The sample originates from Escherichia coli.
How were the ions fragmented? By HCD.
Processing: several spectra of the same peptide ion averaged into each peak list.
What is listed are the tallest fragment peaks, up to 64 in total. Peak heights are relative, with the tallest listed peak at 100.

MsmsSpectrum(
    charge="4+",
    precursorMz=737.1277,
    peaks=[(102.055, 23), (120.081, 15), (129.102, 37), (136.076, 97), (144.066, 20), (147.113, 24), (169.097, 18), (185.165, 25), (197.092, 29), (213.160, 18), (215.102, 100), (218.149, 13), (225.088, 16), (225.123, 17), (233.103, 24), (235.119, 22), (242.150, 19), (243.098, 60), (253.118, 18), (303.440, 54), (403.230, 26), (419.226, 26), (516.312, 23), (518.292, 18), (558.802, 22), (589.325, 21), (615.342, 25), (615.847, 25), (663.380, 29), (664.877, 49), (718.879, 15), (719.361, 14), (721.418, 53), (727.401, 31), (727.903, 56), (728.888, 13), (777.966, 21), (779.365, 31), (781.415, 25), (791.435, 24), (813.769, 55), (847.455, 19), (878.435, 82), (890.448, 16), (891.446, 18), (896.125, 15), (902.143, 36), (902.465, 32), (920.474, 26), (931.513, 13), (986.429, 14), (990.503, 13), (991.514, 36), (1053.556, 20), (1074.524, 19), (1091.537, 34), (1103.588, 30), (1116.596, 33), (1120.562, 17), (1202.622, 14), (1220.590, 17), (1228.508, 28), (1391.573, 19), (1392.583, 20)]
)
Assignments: 102.055 = imm(E); 129.102 = y1-H2O; 136.076 = imm(Y); 147.113 = y1; 185.165 = IV-CO internal; 213.160 = IV internal; 215.102 = a2; 225.088 = b2-H2O; 235.119 = PH internal; 243.098 = b2; 419.226 = y4; 518.292 = y5; 558.802 = y11 2+; 589.325 = y6; 615.342 = y12 2+; 615.847 = y12 2+ 13C; 664.877 = y13 2+; 721.418 = y14 2+; 777.966 = y15 2+; 781.415 = y22 3+; 813.769 = y23 3+; 847.455 = y24 3+; 931.513 = y9; 1053.556 = y20 2+; 1116.596 = y11; 1120.562 = b20-H2O 2+; 1228.508 = b11; 1391.573 = b12; 1392.583 = b12 13C
Best hit: [+42.0106]-AEYTPHVDTGDYIIVLNADKVAVTGNK
Probability: 99%
Modified residues: acetylation on the N-terminus
Share of listed intensity explained: 51%
Cleavages seen: 16 of 26
Source protein: Large ribosomal subunit protein uL13 (rplM, P0AA10)
Protein positions: 42-68
Species: Escherichia coli
Order taken from the database: A1-E2, H6-V7, D8-D11, N17-A18, D19-V21, T24-N26